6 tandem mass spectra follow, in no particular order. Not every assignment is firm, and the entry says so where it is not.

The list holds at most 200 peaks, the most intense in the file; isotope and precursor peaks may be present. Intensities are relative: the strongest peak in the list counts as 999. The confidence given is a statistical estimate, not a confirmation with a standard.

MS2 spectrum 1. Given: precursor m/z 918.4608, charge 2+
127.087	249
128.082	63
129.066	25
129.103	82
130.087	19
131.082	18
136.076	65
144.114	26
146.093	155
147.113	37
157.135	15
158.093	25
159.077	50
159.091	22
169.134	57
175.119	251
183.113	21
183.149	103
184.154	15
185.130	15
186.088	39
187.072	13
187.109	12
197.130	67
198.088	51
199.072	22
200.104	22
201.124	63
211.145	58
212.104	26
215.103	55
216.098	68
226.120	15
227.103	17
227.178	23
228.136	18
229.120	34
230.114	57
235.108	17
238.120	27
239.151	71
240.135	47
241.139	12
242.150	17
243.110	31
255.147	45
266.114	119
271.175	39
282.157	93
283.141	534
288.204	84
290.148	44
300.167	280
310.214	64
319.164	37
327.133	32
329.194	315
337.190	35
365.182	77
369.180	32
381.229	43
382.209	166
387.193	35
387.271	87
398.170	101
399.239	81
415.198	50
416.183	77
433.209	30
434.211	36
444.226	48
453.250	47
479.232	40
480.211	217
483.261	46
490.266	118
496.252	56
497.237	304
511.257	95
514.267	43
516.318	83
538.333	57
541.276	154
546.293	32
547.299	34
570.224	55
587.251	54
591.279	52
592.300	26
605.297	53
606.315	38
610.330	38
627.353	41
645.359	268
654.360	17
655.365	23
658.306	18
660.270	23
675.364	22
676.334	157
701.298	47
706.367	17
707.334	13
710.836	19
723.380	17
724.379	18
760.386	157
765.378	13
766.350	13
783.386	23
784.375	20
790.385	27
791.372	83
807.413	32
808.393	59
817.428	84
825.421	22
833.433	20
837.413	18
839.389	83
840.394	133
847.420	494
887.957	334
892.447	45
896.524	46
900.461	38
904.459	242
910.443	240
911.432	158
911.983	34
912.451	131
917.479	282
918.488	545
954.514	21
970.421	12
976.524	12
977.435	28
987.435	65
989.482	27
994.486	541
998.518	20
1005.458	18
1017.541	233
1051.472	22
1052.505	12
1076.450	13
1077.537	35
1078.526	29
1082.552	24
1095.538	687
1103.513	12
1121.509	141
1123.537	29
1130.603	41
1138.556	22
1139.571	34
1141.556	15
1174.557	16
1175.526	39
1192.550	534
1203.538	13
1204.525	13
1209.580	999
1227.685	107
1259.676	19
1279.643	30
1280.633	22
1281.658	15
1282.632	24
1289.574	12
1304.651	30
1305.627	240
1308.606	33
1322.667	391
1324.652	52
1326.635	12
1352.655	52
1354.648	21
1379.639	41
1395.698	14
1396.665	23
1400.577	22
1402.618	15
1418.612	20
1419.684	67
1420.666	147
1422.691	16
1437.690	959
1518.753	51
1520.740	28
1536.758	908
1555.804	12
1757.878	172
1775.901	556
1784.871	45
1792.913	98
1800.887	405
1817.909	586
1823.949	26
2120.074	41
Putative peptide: QK[Carbamyl]VDLNTFSDEEVLR - high
Bonds covered: 13 of 14 | Observed mass: 1834.907 Da
Interpreted peaks: 158.093 y1-NH3; 175.119 y1; 187.109 int(VD-CO); 198.088 int(NT-H2O); 201.124 int(DL-CO); 215.103 int(VD); 216.098 int(NT); 228.136 int(LN); 229.120 int(DL); 235.108 int(FS); 271.175 y2-NH3; 282.157 b2-H2O; 283.141 b2-NH3; 288.204 y2; 300.167 b2; 381.229 b3-H2O; 382.209 b3-NH3; 387.271 y3; 399.239 b3; 496.252 b4-H2O; 497.237 b4-NH3; 514.267 b4; 516.318 y4; 605.297 y10 2+; 627.353 b5; 645.359 y5; 710.836 y12-NH3 2+; 723.380 b6-H2O; 760.386 y6; 766.350 b13-NH3 2+; 825.421 b7-NH3; 847.420 y7; 994.486 y8; 1077.537 y9-H2O; 1078.526 y9-H2O M+1; 1095.538 y9; 1192.550 y10-NH3; 1209.580 y10; 1304.651 y11-H2O; 1305.627 y11-NH3; 1322.667 y11; 1419.684 y12-H2O; 1420.666 y12-NH3; 1437.690 y12; 1518.753 y13-H2O; 1536.758 y13

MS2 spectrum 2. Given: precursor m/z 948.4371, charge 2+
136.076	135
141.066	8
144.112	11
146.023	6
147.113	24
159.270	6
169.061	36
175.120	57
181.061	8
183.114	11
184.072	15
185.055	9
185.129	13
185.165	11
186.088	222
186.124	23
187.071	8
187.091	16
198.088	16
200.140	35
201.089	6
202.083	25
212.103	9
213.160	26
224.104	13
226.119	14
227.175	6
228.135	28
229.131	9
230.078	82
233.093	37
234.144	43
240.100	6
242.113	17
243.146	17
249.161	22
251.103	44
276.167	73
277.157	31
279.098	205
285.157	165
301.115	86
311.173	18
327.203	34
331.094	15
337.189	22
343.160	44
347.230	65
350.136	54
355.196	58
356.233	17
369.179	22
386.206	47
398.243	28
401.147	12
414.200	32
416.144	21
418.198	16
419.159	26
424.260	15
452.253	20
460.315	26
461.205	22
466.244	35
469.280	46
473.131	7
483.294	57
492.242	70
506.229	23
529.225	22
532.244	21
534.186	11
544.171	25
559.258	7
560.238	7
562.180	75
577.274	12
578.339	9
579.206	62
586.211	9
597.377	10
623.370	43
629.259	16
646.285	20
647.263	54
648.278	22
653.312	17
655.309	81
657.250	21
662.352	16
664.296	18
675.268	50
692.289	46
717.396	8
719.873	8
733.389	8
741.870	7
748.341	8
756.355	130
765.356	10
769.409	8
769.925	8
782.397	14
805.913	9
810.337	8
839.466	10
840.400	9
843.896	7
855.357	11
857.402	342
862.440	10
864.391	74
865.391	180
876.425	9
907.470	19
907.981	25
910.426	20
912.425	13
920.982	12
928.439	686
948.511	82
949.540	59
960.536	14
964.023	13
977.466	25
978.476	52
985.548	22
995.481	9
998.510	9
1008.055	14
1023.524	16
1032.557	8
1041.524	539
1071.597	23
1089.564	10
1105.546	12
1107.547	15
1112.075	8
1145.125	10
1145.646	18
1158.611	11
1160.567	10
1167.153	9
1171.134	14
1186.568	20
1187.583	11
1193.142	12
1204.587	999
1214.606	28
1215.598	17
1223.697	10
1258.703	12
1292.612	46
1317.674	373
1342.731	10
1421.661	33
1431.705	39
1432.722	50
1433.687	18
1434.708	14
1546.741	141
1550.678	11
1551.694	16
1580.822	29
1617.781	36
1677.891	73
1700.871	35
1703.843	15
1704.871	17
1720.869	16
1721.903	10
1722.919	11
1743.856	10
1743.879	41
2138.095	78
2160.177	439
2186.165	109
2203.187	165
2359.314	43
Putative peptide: YDAN[Deamidated]NIYLATTYSETR - low or YDANN[Deamidated]IYLATTYSETR - low
The fragments leave the site open.
Observed mass: 1894.860 Da
Interpreted peaks under the best match: 136.076 imm Y; 175.120 y1; 185.129 int(LA); 187.071 int(DA); 200.140 int(NI-CO); 202.083 int(N[Deamidated]N-CO); 228.135 int(NI); 230.078 int(N[Deamidated]N); 249.161 int(IY-CO); 251.103 a2; 276.167 y2; 277.157 int(IY); 279.098 b2; 301.115 int(AN[Deamidated]N); 343.160 int(N[Deamidated]NI); 350.136 b3; 414.200 int(AN[Deamidated]NI); 416.144 int(DAN[Deamidated]N); 492.242 y4; 506.229 int(N[Deamidated]NIY); 562.180 b5-NH3; 579.206 b5; 655.309 y5; 664.296 a6; 675.268 b6-NH3; 692.289 b6; 756.355 y6; 765.356 y13-NH3 2+; 855.357 b7; 857.402 y7; 910.426 y8-H2O; 928.439 y8; 1041.524 y9; 1186.568 y10-H2O; 1187.583 y10-H2O M+1; 1204.587 y10; 1317.674 y11; 1431.705 y12; 1432.722 y12 M+1; 1546.741 y13; 1617.781 y14

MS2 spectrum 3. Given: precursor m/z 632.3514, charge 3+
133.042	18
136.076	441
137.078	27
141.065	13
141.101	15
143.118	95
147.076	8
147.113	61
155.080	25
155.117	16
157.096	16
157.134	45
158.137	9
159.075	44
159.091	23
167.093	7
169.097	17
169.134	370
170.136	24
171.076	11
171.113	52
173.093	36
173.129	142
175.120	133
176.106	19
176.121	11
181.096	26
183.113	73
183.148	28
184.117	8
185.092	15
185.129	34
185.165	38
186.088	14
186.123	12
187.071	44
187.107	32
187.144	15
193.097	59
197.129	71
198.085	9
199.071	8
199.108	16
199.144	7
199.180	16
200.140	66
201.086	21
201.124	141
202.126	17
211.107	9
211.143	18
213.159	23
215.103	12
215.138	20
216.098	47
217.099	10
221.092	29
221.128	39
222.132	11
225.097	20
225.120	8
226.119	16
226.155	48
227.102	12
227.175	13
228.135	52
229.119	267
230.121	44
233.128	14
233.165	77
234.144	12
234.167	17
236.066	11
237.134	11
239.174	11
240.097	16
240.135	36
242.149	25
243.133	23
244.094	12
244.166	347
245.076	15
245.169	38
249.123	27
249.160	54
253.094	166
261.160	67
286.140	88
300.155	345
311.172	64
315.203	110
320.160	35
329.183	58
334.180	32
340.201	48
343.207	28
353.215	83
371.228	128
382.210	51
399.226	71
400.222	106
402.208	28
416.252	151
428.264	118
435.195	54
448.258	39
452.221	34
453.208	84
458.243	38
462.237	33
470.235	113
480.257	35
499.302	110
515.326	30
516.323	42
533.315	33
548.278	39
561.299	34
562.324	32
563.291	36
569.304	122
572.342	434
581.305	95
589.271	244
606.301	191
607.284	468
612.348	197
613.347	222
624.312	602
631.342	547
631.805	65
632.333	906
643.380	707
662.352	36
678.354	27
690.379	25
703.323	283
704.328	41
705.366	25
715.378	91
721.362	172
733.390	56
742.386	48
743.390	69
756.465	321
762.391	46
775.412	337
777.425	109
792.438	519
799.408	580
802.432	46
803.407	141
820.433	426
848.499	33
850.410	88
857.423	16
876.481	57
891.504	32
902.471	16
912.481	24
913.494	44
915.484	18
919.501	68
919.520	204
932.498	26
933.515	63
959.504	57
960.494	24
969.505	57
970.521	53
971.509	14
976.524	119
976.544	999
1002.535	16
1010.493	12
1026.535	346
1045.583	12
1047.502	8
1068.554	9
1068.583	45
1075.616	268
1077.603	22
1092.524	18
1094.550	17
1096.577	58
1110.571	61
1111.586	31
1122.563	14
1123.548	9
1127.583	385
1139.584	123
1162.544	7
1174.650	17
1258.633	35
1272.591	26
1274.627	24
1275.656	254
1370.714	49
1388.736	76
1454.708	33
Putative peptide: DHVTK[Carbamyl]PVVGYIAGVTAPK - high
Bonds covered: 15 of 17 | Protein's organism: Enterobacter cloacae | Observed mass: 1894.032 Da
Interpreted peaks: 136.076 imm Y; 137.078 imm Y M+1; 141.101 int(AP-CO); 147.113 y1; 155.080 int(TA-H2O); 157.096 int(VG); 157.134 int(IA-CO); 158.137 int(IA-CO) M+1; 169.097 int(AP); 169.134 int(PV-CO); 170.136 int(PV-CO) M+1; 173.093 int(TA); 173.129 int(VT-CO); 183.113 int(VT-H2O); 184.117 int(VT-H2O) M+1; 185.129 int(IA); 193.097 int(GY-CO); 197.129 int(PV); 199.144 int(VV); 201.124 int(VT); 202.126 int(VT) M+1; 221.092 int(GY); 225.097 a2; 226.155 y2-H2O; 228.135 int(AGV); 237.134 int(HV); 242.149 int(IAG); 244.166 y2; 245.169 y2 M+1; 249.160 y5-H2O 2+; 253.094 b2; 315.203 y3; 320.160 int(VGY); 329.183 int(AGVT); 334.180 int(GYI); 353.215 int(PVVG); 399.226 y4-NH3; 402.208 b7-NH3 2+; 416.252 y4; 435.195 b4-H2O; 453.208 b4; 480.257 b9-NH3 2+; 515.326 y5; 561.299 b10-H2O 2+; 572.342 y6; 606.301 b5-H2O; 607.284 b5-NH3; 624.312 b5; 643.380 y7; 662.352 b12 2+; 721.362 b6; 756.465 y8; 792.438 a7; 802.432 b7-H2O; 803.407 b7-NH3; 820.433 b7; 891.504 a8; 902.471 b8-NH3; 919.501 b8; 919.520 y9; 959.504 b9-NH3; 960.494 b9-NH3 M+1; 976.524 b9; 976.544 y10; 1075.616 y11; 1111.586 a10; 1122.563 b10-NH3; 1123.548 b10-NH3 M+1; 1139.584 b10

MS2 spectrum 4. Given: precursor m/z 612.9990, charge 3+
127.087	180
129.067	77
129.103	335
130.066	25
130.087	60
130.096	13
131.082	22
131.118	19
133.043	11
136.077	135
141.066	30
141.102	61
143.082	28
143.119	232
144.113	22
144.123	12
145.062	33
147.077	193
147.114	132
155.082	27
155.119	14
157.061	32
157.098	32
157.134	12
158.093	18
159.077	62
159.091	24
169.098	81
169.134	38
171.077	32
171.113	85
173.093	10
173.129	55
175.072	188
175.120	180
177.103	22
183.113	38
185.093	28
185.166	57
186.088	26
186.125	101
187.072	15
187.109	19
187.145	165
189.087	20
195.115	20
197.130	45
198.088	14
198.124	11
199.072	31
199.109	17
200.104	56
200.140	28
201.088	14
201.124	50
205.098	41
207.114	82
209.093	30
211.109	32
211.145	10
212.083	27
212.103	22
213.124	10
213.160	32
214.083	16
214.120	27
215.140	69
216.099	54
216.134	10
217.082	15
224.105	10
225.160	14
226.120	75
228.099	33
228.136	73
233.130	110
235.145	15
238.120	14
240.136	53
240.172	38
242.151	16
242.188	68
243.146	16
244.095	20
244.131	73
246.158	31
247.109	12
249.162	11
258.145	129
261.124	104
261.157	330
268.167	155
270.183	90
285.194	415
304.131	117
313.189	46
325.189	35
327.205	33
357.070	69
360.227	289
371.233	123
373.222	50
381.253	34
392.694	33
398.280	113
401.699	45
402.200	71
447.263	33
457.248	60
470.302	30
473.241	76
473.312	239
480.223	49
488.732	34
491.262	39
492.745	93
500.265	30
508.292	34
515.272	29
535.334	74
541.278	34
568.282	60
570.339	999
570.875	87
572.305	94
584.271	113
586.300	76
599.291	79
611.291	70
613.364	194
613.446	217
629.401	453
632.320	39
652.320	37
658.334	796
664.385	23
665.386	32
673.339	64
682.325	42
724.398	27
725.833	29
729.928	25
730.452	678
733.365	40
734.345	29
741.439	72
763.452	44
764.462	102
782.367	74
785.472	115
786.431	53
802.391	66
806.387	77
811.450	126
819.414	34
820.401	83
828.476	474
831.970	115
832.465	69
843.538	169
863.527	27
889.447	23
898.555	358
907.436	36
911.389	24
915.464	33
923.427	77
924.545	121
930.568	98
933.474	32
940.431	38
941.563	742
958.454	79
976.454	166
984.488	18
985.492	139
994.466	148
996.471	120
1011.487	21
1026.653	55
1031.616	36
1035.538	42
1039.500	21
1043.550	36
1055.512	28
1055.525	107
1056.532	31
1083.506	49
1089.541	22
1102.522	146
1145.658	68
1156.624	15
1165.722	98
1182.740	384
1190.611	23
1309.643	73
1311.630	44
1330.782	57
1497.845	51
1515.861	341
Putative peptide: SSFGGAK[Carbamidomethyl]NTSITGVIVNK - moderate
Observed mass: 1835.975 Da
Interpreted peaks: 129.103 y1-H2O; 130.087 y1-NH3; 131.082 y2 2+; 147.077 a2; 147.114 y1; 157.061 b2-H2O; 175.072 b2; 186.088 int(GGA); 240.136 int(TGV-H2O); 243.146 y2-H2O; 244.131 y2-NH3; 258.145 int(TGV); 261.157 y2; 270.183 int(GVI); 304.131 b3-H2O; 327.205 int(IVN); 360.227 y3; 371.233 int(ITGV); 473.312 y4; 488.732 b10-H2O 2+; 629.401 y6; 729.928 y14 2+; 730.452 y7; 806.387 b8; 831.970 y16 2+; 832.465 y16 2+ M+1; 843.538 y8; 907.436 b9; 930.568 y9; 976.454 b10-H2O; 994.466 b10; 1031.616 y10; 1089.541 b11-H2O; 1145.658 y11; 1330.782 y12; 1497.845 y15-H2O; 1515.861 y15

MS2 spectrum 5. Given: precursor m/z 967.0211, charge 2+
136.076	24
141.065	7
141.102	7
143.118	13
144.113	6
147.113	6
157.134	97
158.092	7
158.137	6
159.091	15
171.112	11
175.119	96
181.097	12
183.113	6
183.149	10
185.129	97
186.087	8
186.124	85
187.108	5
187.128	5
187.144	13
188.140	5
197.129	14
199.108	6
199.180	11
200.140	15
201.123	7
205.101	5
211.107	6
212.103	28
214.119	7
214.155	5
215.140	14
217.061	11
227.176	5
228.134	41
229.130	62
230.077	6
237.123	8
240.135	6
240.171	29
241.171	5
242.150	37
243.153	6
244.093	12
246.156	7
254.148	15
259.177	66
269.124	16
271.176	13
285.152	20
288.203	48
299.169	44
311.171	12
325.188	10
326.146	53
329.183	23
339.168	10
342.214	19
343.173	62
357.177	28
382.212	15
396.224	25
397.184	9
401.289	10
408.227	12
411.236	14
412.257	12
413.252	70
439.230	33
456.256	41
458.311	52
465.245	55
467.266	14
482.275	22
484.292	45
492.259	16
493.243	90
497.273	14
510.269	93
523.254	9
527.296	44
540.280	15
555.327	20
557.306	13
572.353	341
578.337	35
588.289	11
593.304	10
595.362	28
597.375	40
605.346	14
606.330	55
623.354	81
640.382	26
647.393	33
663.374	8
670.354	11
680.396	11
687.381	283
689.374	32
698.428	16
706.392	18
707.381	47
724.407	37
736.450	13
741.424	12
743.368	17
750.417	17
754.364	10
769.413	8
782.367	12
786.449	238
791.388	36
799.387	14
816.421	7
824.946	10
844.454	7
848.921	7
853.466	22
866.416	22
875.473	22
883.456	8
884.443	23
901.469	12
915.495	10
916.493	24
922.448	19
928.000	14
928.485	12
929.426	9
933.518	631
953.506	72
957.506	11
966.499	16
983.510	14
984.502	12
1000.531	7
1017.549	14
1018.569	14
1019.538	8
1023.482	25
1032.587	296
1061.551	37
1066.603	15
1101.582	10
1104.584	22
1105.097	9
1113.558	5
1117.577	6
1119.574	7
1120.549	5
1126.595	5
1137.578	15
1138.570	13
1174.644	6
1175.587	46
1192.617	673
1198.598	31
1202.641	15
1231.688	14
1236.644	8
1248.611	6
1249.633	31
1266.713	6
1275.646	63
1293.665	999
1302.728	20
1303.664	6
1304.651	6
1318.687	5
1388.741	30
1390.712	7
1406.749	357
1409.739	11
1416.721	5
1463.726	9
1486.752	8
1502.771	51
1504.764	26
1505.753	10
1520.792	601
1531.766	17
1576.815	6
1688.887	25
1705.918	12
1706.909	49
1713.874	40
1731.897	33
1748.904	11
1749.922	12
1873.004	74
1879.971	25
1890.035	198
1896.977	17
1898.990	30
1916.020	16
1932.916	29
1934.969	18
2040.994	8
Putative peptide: AIGK[Carbamyl]NLTC[Carbamidomethyl]VFVDNGLLR - high
Bonds covered: 15 of 16 | Observed mass: 1932.028 Da
Interpreted peaks: 143.118 int(IG-CO); 157.134 a2; 158.092 y1-NH3; 158.137 a2 M+1; 171.112 int(IG); 175.119 y1; 185.129 b2; 187.144 int(LT-CO); 197.129 int(LT-H2O); 199.180 int(LL-CO); 200.140 int(NL-CO); 214.155 a3; 215.140 int(LT); 227.176 int(LL); 228.134 int(NL); 229.130 int(GK[Carbamyl]); 230.077 int(DN); 242.150 b3; 243.153 b3 M+1; 271.176 y2-NH3; 285.152 int(NGL); 288.203 y2; 311.171 int(NLT-H2O); 329.183 int(NLT); 342.214 int(IGK[Carbamyl]); 343.173 int(GK[Carbamyl]N); 396.224 b4-NH3; 401.289 y3; 413.252 b4; 456.256 int(IGK[Carbamyl]N); 458.311 y4; 467.266 y8 2+; 510.269 b5-NH3; 527.296 b5; 555.327 y5-NH3; 572.353 y5; 623.354 b6-NH3; 640.382 b6; 670.354 y6-NH3; 687.381 y6; 724.407 b7-NH3; 741.424 b7; 786.449 y7; 883.456 b8-H2O; 916.493 y8-NH3; 933.518 y8; 1000.531 b9; 1032.587 y9; 1175.587 y10-NH3; 1192.617 y10; 1275.646 y11-H2O; 1293.665 y11; 1388.741 y12-H2O; 1406.749 y12; 1502.771 y13-H2O; 1520.792 y13; 1731.897 y15-NH3; 1748.904 y15; 1749.922 y15 M+1

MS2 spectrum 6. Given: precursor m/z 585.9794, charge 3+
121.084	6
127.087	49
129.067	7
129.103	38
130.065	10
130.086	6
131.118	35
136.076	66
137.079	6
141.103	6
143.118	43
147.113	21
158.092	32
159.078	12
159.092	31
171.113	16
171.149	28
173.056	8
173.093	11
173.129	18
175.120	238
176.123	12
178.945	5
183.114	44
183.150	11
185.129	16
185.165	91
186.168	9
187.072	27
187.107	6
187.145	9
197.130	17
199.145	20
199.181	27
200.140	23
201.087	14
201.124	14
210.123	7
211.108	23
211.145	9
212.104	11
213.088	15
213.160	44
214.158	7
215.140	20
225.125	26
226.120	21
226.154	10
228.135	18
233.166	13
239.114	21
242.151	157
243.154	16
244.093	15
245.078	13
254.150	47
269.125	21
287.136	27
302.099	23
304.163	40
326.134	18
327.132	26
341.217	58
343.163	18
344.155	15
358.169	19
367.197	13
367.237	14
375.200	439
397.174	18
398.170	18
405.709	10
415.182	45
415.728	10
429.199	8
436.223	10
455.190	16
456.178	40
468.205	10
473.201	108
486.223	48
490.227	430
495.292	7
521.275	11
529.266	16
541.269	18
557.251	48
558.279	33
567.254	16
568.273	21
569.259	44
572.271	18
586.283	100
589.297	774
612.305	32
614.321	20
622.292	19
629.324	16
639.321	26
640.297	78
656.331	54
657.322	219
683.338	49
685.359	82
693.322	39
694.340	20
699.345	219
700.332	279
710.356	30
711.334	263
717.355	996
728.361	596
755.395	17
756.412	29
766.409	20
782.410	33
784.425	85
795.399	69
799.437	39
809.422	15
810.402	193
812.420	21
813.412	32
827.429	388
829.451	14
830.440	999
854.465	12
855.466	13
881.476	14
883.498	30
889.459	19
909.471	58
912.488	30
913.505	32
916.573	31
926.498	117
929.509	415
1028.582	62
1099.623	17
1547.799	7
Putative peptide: [Carbamyl]-KGDEIAAVVLQVDAER - moderate or K[Carbamyl]GDEIAAVVLQVDAER - very low
The fragments leave the site open.
Protein's organism: Enterobacter cloacae | Observed mass: 1754.916 Da
Interpreted peaks under the best match: 143.118 int(AV-CO); 158.092 y1-NH3; 159.078 int(DA-CO); 171.113 int(AV); 171.149 int(VV-CO); 173.056 int(GD); 173.093 int(AE-CO); 175.120 y1; 176.123 y1 M+1; 185.129 int(IA); 185.165 int(VL-CO); 186.168 int(VL-CO) M+1; 187.072 int(DA); 199.145 int(VV); 200.140 int(QV-CO); 201.087 int(AE); 212.104 b2-NH3; 213.160 int(VL); 214.158 int(LQ-CO); 228.135 int(QV); 242.151 int(LQ); 243.154 int(LQ) M+1; 245.078 int(DE); 287.136 y2-NH3; 302.099 int(GDE); 304.163 y2; 327.132 b3-NH3; 341.217 int(VLQ); 343.163 int(QVD); 344.155 b3; 358.169 y3-NH3; 375.200 y3; 405.709 b8-NH3 2+; 415.182 int(GDEI); 415.728 y7 2+; 429.199 int(DEIA); 455.190 b4-H2O; 456.178 b4-NH3; 473.201 b4; 490.227 y4; 568.273 b5-H2O; 569.259 b5-NH3; 572.271 y5-NH3; 589.297 y5; 629.324 a6; 640.297 b6-NH3; 657.322 b6; 699.345 y6-H2O; 700.332 y6-NH3; 710.356 b7-H2O; 711.334 b7-NH3; 717.355 y6; 728.361 b7; 755.395 y14-H2O 2+; 782.410 b15-H2O 2+; 799.437 a8; 809.422 b8-H2O; 810.402 b8-NH3; 813.412 y7-NH3; 827.429 b8; 830.440 y7; 909.471 b9-NH3; 912.488 y8-NH3; 913.505 y8-NH3 M+1; 926.498 b9; 929.509 y8; 1028.582 y9; 1099.623 y10

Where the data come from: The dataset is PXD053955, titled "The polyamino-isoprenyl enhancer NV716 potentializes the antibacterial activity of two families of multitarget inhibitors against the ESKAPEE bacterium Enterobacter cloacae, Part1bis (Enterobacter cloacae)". This sample is of Enterobacter cloacae origin. Protease used: trypsin. Spectra from Q Exactive Plus. The software merged each recognised isotope cluster into one peak at charge 1.